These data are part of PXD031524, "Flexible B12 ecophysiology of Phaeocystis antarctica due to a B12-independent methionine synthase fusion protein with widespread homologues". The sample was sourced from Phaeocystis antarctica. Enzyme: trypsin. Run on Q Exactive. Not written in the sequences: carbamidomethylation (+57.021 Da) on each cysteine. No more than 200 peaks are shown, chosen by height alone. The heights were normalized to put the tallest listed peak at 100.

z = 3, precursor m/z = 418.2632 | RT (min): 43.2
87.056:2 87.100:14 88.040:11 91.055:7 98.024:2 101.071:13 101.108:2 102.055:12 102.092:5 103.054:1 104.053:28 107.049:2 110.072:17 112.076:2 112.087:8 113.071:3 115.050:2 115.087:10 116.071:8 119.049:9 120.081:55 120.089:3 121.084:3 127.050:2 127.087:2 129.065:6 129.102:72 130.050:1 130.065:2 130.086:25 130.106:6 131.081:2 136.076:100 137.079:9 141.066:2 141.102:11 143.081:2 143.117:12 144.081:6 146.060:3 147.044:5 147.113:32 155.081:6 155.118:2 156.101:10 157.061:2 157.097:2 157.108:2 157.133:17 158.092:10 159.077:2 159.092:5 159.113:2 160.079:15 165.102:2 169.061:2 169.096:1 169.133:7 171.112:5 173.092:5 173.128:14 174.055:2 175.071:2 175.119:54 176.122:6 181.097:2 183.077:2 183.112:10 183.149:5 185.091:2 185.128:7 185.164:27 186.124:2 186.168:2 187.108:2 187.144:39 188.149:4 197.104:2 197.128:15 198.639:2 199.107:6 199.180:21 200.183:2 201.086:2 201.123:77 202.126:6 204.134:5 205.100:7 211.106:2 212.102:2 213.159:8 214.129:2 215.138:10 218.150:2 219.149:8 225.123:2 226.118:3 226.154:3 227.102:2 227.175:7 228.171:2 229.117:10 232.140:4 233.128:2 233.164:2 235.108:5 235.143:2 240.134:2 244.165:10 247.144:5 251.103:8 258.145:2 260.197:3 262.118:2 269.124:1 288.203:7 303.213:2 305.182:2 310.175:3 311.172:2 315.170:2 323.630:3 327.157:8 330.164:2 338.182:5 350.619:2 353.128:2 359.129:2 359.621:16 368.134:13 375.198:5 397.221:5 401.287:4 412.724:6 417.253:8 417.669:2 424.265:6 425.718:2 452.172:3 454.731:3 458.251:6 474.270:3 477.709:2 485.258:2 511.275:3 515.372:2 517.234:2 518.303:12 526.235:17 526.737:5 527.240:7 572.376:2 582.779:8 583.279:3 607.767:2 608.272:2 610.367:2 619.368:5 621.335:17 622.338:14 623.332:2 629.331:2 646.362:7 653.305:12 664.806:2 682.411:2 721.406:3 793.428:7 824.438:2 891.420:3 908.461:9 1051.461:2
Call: unknown
Measured neutral mass: 1251.768 Da